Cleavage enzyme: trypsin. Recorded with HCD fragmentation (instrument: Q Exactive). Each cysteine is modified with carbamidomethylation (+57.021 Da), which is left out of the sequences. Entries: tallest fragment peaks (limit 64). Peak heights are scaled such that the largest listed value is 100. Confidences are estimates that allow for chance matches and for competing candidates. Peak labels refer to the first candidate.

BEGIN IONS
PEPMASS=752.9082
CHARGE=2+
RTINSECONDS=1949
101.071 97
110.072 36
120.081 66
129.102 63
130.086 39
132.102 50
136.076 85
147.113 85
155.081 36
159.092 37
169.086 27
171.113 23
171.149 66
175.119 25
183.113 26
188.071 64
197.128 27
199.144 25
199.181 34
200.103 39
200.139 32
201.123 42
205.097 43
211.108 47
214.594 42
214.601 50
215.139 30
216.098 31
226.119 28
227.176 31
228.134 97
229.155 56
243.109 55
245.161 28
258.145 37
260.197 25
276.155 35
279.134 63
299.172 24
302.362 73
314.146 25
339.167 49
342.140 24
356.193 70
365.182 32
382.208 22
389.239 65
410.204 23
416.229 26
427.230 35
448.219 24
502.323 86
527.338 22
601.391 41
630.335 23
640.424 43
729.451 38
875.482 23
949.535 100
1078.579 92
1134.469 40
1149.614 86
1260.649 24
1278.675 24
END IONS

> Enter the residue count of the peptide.
Residue count: 13.

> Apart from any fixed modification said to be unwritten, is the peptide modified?
No, none to report.

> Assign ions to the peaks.
147.113 [y1 +K], 276.155 [y2 +E], 389.239 [y3 +L], 502.323 [y4 +L], 601.391 [y5 +V], 729.451 [y6 +Q], 949.535 [y8 +GY], 1078.579 [y9 +E], 1149.614 [y10 +A], 228.134 [b2 +LN], 356.193 [b3 +Q], 427.230 [b4 +A], 129.102 [y1-H2O], 130.086 [y1-NH3], 258.145 [y2-H2O], 875.482 [y7-NH3], 1260.649 [y11-NH3], 630.335 [y11-H2O++], 211.108 [b2-NH3], 339.167 [b3-NH3], 410.204 [b4-NH3], 200.139 [a2], 199.181 [internal LL-CO], 200.103 [internal QA], 227.176 [internal LL], 243.109 [internal NQ], 314.146 [internal NQA], 448.219 [internal GYQV], 101.071 [imm. Q], 136.076 [imm. Y]

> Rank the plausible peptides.
* LNQAEGYQVLLEK (99%)

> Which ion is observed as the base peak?
It is y8 at m/z 949.535: the last 8 residues (GYQVLLEK), charge 1+.

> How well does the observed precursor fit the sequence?
A theoretical m/z of 752.9039 puts the error at +5.7 ppm.

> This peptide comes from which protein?
Cupin (C3928_08910, A0A2S6EYE1), residues 194 to 206; the same sequence is also encoded elsewhere (other genes: 5).